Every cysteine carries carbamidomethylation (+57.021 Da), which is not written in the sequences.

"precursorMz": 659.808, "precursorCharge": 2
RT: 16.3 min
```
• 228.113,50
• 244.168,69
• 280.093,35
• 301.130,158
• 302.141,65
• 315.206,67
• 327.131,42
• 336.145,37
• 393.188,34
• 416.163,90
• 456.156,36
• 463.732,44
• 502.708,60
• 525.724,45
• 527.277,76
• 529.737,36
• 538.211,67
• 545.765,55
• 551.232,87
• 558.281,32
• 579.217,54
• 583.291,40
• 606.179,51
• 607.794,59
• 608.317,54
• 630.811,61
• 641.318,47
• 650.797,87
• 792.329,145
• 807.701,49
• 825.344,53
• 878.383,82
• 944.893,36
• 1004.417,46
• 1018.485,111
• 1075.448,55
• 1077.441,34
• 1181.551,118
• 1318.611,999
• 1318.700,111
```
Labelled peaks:
1318.611	parent
301.130	b_2
792.329	b_6
1181.551	y_10
1018.485	y_9
416.163	b_3
650.797	parent-H2O++
527.277	y_5
244.168	y_2
315.206	y_3
502.708	b_8++
1075.448	b_9
579.217	b_4
641.318	y_6
1004.417	b_8
327.131	internal NPD
Candidate: HYDYVNPDAPK 99%
PTMs: none | Formula: C60H83N15O19 | Calculated mass: 1317.5990 Da | Matched intensity: 64% | Bond coverage: 8 of 10 | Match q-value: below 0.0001 | Protein: ABC transporter, periplasmic substrate-binding protein, hypothetical (BruAb1_0010, Q57G01) | Protein's organism: Brucella abortus | Order not fixed by the main ion series: P7-D8, P10-K11

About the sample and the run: In terms of species, the sample is from Brucella abortus. Experimental condition: material: cell lysate; extract: Strep-tag affinity pull-down of MpcA (MagStrep XT beads). Digestion: trypsin. Instrument = timsTOF Pro.